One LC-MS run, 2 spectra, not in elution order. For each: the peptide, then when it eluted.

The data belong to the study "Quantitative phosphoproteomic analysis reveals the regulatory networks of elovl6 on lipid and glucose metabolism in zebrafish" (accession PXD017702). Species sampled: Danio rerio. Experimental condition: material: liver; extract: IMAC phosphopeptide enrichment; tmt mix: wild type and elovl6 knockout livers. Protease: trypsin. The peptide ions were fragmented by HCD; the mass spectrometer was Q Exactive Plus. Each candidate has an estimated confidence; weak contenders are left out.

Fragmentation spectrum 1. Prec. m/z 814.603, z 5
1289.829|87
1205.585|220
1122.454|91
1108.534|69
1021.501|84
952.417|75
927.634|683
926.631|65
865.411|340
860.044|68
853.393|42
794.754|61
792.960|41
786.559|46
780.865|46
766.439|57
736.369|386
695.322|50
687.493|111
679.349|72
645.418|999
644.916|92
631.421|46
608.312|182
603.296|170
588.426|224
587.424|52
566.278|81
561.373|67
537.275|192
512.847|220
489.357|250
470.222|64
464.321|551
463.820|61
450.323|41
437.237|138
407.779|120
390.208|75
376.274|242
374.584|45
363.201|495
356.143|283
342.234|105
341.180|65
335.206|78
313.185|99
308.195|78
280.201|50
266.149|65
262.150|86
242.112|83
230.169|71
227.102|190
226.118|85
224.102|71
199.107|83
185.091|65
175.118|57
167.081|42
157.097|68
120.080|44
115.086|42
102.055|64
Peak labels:
175.118 y(1)+
262.150 y(2)+
390.208 y(3)+
537.275 y(4)+
608.312 y(5)+
679.349 y(6)+
736.369 y(7)+
865.411 y(8)+
1021.501 y(10)+
1108.534 y(11)+
1205.585 y(12)+
603.296 y(12)++
780.865 y(15)++
587.424 b(1)+
407.779 b(3)++
927.634 b(4)+
464.321 b(4)++
512.847 b(5)++
561.373 b(6)++
1289.829 b(8)+
645.418 b(8)++
687.493 a(2)+
786.559 a(3)+
157.097 int GV
167.081 int PS-H2O
185.091 int PS
199.107 int EP-CO
224.102 int PSG-H2O
227.102 int EP
242.112 int PSG
266.149 int PPA
308.195 int IPP
341.180 int PSGV
356.143 int EPE
363.201 int PPPA
437.237 int PPIE
470.222 int PSGVE
566.278 int PPIEE
695.322 int PPIEEE
102.055 imm. E
120.080 imm. F
230.169 whole tag
Peptide matches: {"(tmt)-K(tmt)QVIPPPAPPIEEENDS(ph)EPEEPSGVEGAAFQSR": "almost certain"}
RT: 42.8 min

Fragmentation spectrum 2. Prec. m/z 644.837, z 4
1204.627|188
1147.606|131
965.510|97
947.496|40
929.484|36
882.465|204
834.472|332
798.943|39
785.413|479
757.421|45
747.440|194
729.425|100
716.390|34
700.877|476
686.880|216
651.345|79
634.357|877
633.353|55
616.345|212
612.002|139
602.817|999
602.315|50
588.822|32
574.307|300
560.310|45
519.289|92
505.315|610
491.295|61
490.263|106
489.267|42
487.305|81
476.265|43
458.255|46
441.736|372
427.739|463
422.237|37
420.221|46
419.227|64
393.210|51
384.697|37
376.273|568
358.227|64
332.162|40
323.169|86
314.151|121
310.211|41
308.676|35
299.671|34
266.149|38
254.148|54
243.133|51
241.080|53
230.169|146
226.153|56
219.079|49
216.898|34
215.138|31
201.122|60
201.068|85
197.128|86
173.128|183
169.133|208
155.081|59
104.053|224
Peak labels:
376.273 y(1)+
505.315 y(2)+
634.357 y(3)+
747.440 y(4)+
834.472 y(5)+
965.510 y(6)+
798.943 y(13)++
358.227 b(1)+
489.267 b(2)+
716.390 b(4)+
487.305 y(2)-H2O+
616.345 y(3)-H2O+
308.676 y(3)-H2O++
729.425 y(4)-H2O+
947.496 y(6)-H2O+
785.413 b(5)-H3PO4+
882.465 b(6)-H3PO4+
1147.606 b(9)-H3PO4+
1204.627 b(10)-H3PO4+
155.081 int GP
169.133 int PV-CO
173.128 int SI-CO
197.128 int PV
201.068 int MS-H2O
201.122 int SI
215.138 int IE-CO
219.079 int MS
243.133 int IE
254.148 int GPV
266.149 int PPA
310.211 int PVI
314.151 int IMS-H2O
323.169 int PPAG
332.162 int IMS
420.221 int PPPAG
422.237 int PAGPV
519.289 int PPAGPV
104.053 imm. M
230.169 whole tag
Peptide matches: {"(tmt)-QMNLS(ph)PPPAGPVIMSIEEK(tmt)": "almost certain"}
RT: 51.1 min